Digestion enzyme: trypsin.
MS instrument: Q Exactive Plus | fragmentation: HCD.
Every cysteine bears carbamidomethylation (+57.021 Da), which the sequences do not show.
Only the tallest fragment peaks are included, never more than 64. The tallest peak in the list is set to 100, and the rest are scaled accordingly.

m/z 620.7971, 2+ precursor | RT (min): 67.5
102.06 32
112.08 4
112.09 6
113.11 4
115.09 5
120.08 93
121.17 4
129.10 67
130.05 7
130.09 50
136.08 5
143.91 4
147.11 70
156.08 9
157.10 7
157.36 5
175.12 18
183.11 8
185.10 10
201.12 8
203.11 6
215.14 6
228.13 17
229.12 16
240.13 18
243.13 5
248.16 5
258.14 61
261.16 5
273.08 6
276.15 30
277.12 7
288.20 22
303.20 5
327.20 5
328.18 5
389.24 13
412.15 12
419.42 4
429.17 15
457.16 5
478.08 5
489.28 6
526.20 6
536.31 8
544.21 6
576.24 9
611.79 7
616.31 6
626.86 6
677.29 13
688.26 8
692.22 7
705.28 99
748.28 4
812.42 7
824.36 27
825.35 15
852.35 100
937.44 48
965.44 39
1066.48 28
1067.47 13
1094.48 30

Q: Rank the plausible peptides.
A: [Formyl]-RDEFEFLEK, 0.85; else another sequence or form, 0.15

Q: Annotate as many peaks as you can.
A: b6 852.35, b5 705.28, F immonium 120.08, y1 147.11, y1-18 129.10, y2-18 258.14, y1-17 130.09, a7 937.44, b7 965.44, E immonium 102.06, b8 1094.48, y2 276.15, a8 1066.48, a6 824.36, b3 429.17, a5 677.29, y3 389.24, b3-17 412.15, b1 185.10, b4 576.24, b5-17 688.26, y4 536.31, internal EF 277.12, parent-18^2 611.79, y6 812.42, internal LE-28 215.14, R-17 immonium 112.09, internal LE 243.13, internal FL 261.16

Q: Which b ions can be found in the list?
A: b1, b3, b4, b5, b6, b7 and b8.

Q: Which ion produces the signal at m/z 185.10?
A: The signal at m/z 185.10 corresponds to b1, namely the first residue (R), charge 1+.

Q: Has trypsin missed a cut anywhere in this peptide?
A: n = 1; after R1.

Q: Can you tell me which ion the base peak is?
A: m/z 852.35: b6, the first 6 residues (RDEFEF), charge 1+.